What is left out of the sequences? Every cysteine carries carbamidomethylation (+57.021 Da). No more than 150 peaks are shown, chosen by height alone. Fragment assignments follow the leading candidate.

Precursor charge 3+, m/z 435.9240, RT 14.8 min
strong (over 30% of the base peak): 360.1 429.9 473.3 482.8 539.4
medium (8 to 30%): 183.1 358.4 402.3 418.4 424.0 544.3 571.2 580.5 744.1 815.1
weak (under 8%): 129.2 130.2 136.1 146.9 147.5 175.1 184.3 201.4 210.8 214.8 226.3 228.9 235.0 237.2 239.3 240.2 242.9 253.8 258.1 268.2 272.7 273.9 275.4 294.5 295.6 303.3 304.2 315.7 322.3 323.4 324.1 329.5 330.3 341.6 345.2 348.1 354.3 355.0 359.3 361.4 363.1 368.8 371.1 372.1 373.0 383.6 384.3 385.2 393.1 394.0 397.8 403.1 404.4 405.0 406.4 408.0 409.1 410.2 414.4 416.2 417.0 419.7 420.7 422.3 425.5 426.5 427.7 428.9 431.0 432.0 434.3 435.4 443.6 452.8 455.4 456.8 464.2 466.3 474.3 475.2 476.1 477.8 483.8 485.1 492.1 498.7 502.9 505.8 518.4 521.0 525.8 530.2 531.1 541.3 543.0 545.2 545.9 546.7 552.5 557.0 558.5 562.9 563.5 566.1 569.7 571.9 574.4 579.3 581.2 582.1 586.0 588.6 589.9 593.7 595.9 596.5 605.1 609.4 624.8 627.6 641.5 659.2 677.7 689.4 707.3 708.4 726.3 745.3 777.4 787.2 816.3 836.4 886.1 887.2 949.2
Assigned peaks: 303.3 y2; 402.3 y3; 473.3 y4; 544.3 y5; 272.7 y5^2; 707.3 y6; 418.4 y7^2; 482.8 y8^2; 539.4 y9^2; 360.1 y9^3; 452.8 b8^2; 580.5 b10^2; 324.1 b3-H2O; 581.2 b5-H2O; 571.2 b10-H2O^2; 429.9 prec-H2O^3; 136.1 imm Y; 403.1 y3 isotope; 474.3 y4 isotope; 545.2 y5 isotope; 582.1 b5-H2O isotope; 708.4 y6 isotope
Assignment: EVIEKYAAVRK
Estimated confidence: almost certain
Mods: none
Theoretical neutral mass: 1304.7452 Da
Mass error: +3.8 ppm
Matched intensity: 64%
Protein's organism: Trichococcus patagoniensis
Measured neutral mass: 1304.750 Da
Order not fixed by the main ion series: E1-V2

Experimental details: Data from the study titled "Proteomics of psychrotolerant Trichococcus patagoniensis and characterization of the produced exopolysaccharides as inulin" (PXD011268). Origin (species): Trichococcus patagoniensis. Recorded for this sample: strain: DSM 18806T; material: cells; treatment: growth at 0 °C; extract: French press lysate, in-gel tryptic digest; fraction: gel slice d. Digest: trypsin. Instrument and fragmentation method: LTQ Orbitrap, CID. The fragment scans are low resolution (about ±0.5 m/z).